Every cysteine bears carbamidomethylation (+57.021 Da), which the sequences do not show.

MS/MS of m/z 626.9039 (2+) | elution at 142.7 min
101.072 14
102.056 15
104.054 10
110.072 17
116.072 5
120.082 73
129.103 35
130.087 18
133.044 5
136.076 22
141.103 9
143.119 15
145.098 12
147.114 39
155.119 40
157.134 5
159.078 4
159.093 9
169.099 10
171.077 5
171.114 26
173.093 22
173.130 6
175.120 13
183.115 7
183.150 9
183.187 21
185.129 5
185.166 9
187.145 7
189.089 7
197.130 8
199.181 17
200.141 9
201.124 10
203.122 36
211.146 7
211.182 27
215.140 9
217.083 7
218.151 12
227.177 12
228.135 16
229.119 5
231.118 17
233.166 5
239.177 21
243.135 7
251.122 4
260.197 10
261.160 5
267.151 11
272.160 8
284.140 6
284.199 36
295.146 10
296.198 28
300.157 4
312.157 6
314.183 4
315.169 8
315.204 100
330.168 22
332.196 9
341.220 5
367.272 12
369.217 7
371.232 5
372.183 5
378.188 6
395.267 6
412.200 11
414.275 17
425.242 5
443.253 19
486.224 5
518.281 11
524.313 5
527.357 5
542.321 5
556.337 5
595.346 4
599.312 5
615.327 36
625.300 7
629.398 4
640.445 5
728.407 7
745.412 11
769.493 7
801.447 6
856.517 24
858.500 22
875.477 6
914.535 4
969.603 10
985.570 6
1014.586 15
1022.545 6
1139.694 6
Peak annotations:
m/z 102.056: Imm-E
m/z 129.103: y1-H2O
m/z 130.087: y1-NH3
m/z 143.119: a2
m/z 147.114: y1
m/z 171.114: b2
m/z 200.141: y2-H2O
m/z 201.124: y2-NH3
m/z 218.151: y2
m/z 284.199: b3
m/z 312.157: int(LSE-H2O)
m/z 315.204: y3
m/z 330.168: int(LSE)
m/z 371.232: int(GLLS)
m/z 414.275: y4
m/z 443.253: int(LLSE)
m/z 527.357: y5
m/z 595.346: b6-H2O
m/z 640.445: y6
m/z 769.493: y7
m/z 856.517: y8
m/z 969.603: y9
Top candidate: LGLLSELLVPAK
Probability correct: 90%
Modifications: none
Calculated mass: 1251.7802 Da
Precursor error: +10.4 ppm
Explained intensity: 33%
Bonds covered: 10 of 11
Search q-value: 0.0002
Residues whose order the peaks leave open: L1-G2

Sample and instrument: This sample is of Candida albicans origin. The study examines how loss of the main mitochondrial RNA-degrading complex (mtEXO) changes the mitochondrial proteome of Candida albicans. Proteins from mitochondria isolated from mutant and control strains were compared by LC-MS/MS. Recorded for this sample: material: isolated mitochondria; extract: FASP trypsin digest. The protease here was trypsin. Spectra were recorded on LTQ Orbitrap Elite using HCD fragmentation.